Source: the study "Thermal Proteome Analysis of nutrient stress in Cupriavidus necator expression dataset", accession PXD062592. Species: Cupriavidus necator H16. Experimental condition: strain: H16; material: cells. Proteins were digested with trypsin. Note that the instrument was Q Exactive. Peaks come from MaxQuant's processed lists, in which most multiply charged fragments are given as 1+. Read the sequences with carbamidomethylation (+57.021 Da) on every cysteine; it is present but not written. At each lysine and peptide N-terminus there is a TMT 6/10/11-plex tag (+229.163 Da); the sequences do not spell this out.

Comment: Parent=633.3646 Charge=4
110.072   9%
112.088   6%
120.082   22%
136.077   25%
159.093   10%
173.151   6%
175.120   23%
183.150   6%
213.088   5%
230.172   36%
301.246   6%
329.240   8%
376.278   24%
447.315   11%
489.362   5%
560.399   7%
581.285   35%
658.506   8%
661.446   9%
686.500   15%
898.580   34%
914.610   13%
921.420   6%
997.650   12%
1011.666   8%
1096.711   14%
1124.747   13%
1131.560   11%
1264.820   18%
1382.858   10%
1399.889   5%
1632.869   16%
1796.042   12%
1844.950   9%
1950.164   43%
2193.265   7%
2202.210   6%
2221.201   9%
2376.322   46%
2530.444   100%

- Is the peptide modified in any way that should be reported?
  Modifications to report: none.

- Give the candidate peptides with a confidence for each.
  VKPDVVFRPIAGPDWGYR (99%)

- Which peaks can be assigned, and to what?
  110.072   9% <unassigned>
112.088   6% <imm. R-NH3>
120.082   22% <imm. F>
136.077   25% <imm. Y>
159.093   10% <imm. W>
173.151   6% <unassigned>
175.120   23% <y1>
183.150   6% <unassigned>
213.088   5% <int(PD)>
230.172   36% <tag ion>
301.246   6% <a1>
329.240   8% <b1>
376.278   24% <unassigned>
447.315   11% <unassigned>
489.362   5% <unassigned>
560.399   7% <unassigned>
581.285   35% <y4>
658.506   8% <a2>
661.446   9% <unassigned>
686.500   15% <b2>
898.580   34% <b4>
914.610   13% <unassigned>
921.420   6% <y8>
997.650   12% <b5>
1011.666   8% <unassigned>
1096.711   14% <b6>
1124.747   13% <unassigned>
1131.560   11% <y10>
1264.820   18% <unassigned>
1382.858   10% <b8-NH3>
1399.889   5% <b8>
1632.869   16% <y14>
1796.042   12% <unassigned>
1844.950   9% <y16>
1950.164   43% <b14>
2193.265   7% <b16>
2202.210   6% <y17>
2221.201   9% <unassigned>
2376.322   46% <unassigned>
2530.444   100% <prec>

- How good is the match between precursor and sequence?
  With a calculated m/z of 633.3638, the error comes to +1.2 ppm.

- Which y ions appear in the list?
  y1, y4, y8, y10, y14, y16 and y17.

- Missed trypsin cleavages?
  The peptide contains none.

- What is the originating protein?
  23S rRNA (uracil(1939)-C(5))-methyltransferase RlmD (rlmD, Q0K956), residues 106 to 123.